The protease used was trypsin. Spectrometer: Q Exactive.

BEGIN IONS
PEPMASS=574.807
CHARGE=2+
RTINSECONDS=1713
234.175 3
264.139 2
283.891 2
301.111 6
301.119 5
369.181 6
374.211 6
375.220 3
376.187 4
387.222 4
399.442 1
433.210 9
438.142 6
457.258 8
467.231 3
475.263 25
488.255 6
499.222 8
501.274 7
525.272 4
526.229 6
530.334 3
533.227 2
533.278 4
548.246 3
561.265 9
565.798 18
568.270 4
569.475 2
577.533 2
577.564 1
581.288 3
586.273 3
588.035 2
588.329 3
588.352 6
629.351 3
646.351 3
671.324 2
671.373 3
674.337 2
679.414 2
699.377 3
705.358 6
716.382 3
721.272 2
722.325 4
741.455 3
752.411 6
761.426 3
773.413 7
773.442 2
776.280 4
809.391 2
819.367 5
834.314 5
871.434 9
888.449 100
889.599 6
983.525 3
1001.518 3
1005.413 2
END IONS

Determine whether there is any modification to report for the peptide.
Yep: deamidation on N3.

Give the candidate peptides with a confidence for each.
FLN[Deamidated]GQITAAGR
Confidence in the match: 0.99
Also possible: -

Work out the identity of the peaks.
y4 = 374.21; y5 = 475.26; y6 = 588.35; y8 = 773.41; y8++ = 387.22; y9 = 888.45; y10 = 1001.52; y10++ = 501.27; b3 = 376.19; b4 = 433.21; b5 = 561.27; y5-H2O = 457.26; y7-NH3 = 699.38; y9-NH3 = 871.43; y10-H2O = 983.53; parent-H2O++ = 565.80

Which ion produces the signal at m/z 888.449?
m/z 888.449 is identified as y9, representing the last 9 residues (NGQITAAGR), charge 1+.